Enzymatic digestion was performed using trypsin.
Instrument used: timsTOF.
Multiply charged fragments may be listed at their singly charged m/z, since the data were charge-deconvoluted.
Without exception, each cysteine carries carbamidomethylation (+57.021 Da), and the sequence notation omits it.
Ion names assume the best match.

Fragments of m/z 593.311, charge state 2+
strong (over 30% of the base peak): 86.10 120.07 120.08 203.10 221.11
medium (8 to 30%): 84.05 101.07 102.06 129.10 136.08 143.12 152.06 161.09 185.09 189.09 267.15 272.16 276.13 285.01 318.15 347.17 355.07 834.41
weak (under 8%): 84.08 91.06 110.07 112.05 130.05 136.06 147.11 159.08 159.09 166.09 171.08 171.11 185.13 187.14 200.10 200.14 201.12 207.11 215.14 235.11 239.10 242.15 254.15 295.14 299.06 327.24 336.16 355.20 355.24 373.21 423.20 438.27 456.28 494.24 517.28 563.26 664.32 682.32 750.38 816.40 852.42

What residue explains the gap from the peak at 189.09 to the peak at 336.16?
With a residue mass of 147.07, phenylalanine (F) matches the gap of 147.07.

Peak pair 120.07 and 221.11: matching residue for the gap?
gap=101.04; residue=threonine (T); residue mass=101.05

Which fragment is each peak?
y1 +T = 120.07, y2 +T = 221.11, b2 +TS = 189.09, b3 +F = 336.16, b6 +FQA = 682.32, b8 +LG = 852.42, y1-18 = 102.06, y2-18 = 203.10, y4-18 = 373.21, b2-18 = 171.08, b3-18 = 318.15, b8-18 = 834.41, a2 = 161.09, internal LG-28 = 143.12, internal LG = 171.11, internal AL = 185.13, internal IT-28 = 187.14, internal QA = 200.10, internal SF-28 = 207.11, internal IT = 215.14, internal SF = 235.11, internal ALG = 242.15, internal GIT-18 = 254.15, internal FF-28 = 267.15, internal GIT = 272.16, internal FQ = 276.13, internal FF = 295.14, internal FQA = 347.17, internal ALGI = 355.24, internal FFQ = 423.20, Q-17 immonium = 84.05, L/I immonium = 86.10, Q immonium = 101.07, F immonium = 120.08

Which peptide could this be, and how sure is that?
TSFFQALGITT - 99%

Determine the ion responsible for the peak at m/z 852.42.
Identity of m/z 852.42: b8 - the first 8 residues (TSFFQALG), charge 1+.